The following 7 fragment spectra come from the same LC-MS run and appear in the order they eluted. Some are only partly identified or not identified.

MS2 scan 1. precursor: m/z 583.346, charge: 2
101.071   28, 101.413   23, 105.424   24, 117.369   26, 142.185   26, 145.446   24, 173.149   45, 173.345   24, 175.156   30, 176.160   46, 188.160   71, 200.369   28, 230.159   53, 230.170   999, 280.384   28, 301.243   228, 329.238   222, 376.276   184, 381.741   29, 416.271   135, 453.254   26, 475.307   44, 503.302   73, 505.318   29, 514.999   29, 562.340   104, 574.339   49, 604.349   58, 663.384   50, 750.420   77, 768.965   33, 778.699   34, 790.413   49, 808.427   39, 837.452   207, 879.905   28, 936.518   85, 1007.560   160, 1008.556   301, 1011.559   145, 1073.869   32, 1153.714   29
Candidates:
* (tmt)-VSSTGEK(tmt): 0.99
Fragment ions: 376.276 = y1 | 505.318 = y2 | 562.340 = y3 | 663.384 = y4 | 750.420 = y5 | 837.452 = y6 | 329.238 = b1 | 416.271 = b2 | 503.302 = b3 | 604.349 = b4 | 790.413 = b6 | 301.243 = a1 | 475.307 = a3 | 574.339 = prec-H2O++ | 230.170 = whole tag

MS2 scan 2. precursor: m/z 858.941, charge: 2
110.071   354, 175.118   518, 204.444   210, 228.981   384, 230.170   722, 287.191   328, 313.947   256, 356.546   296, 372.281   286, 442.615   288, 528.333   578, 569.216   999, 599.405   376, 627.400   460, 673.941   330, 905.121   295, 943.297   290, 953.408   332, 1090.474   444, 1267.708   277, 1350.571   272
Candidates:
* (tmt)-GLQVHVVADAC(mmts)SSR: 0.90
Fragment ions: 175.118 = y1 | 569.216 = y5 | 953.408 = y9 | 1090.474 = y10 | 287.191 = b1 | 528.333 = b3 | 627.400 = b4 | 372.281 = a2 | 599.405 = a4 | 110.071 = immonium H | 230.170 = whole tag

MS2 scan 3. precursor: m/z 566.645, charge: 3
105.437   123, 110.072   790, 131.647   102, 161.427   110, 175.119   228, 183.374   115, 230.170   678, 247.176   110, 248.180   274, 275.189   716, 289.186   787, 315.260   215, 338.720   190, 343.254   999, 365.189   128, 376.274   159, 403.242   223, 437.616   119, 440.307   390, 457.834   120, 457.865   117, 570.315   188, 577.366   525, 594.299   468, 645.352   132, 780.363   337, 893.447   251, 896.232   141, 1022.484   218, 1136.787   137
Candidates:
* (tmt)-IPHVELADAGQYR: 0.99
Protein's organism: Oryctolagus cuniculus
Fragment ions: 175.119 = y1 | 594.299 = y5 | 780.363 = y7 | 893.447 = y8 | 1022.484 = y9 | 343.254 = b1 | 440.307 = b2 | 577.366 = b3 | 289.186 = b3++ | 338.720 = b4++ | 403.242 = b5++ | 315.260 = a1 | 110.072 = immonium H | 230.170 = whole tag

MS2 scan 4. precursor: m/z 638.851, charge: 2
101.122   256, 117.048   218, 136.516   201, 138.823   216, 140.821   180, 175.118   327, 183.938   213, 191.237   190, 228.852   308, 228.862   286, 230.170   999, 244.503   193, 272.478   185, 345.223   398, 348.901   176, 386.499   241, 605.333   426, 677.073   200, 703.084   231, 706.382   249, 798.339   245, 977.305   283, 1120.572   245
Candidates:
* (tmt)-ILC(mmts)TPEGIR: 0.95
Protein's organism: Oryctolagus cuniculus
Fragment ions: 175.118 = y1 | 345.223 = y3 | 605.333 = b3 | 706.382 = b4 | 230.170 = whole tag

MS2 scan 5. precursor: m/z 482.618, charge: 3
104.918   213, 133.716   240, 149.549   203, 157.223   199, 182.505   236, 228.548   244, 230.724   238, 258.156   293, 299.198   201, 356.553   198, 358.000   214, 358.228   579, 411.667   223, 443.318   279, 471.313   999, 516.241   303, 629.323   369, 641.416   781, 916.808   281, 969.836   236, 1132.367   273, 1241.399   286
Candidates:
* (tmt)-QLMEVSQLLR: 0.60
Fragment ions: 358.228 = b1 | 471.313 = b2 | 443.318 = a2

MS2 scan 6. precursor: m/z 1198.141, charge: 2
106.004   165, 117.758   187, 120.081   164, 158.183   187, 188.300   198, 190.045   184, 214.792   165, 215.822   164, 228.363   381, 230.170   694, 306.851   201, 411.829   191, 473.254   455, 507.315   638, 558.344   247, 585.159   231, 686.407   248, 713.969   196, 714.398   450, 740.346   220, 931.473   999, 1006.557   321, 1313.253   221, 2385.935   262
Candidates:
* (tmt)-ENIQIFEFTLPPDDMK(tmt): 0.90
Fragment ions: 507.315 = y2 | 931.473 = y6 | 473.254 = b2 | 714.398 = b4 | 558.344 = a3 | 686.407 = a4 | 120.081 = immonium F | 230.170 = whole tag

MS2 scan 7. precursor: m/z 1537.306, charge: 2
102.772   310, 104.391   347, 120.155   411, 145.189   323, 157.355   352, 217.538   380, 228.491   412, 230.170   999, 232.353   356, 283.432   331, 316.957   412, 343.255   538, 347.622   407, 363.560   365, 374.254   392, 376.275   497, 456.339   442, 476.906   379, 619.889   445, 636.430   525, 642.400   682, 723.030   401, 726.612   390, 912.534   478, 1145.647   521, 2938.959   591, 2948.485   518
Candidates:
* (tmt)-LLADSTTLTC(mmts)QAQVPTQDFELFK(tmt): 0.90
Protein's organism: Oryctolagus cuniculus
Fragment ions: 376.275 = y1 | 636.430 = y3 | 912.534 = y5 | 343.255 = b1 | 456.339 = b2 | 642.400 = b4 | 1145.647 = b9 | 230.170 = whole tag

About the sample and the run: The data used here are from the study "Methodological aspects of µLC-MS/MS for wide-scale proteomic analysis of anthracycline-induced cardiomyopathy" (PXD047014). This sample is of Oryctolagus cuniculus origin. The study tests whether microflow LC-MS/MS can replace nanoflow LC-MS/MS for deep TMT-based proteomics, applied to rabbit left ventricular myocardium from severe daunorubicin-induced cardiomyopathy. Three daunorubicin-treated and three saline control rabbits were TMT-labelled, pooled, and analysed after 1D or 2D (high-pH fractionation) separation. Recorded for this sample: strain: New Zealand White; material: left ventricular myocardium; tmt channels: daunorubicin-treated and saline control, 3 animals each. Proteins were cut into peptides with trypsin. The spectra come from Q Exactive, and fragmentation was by HCD.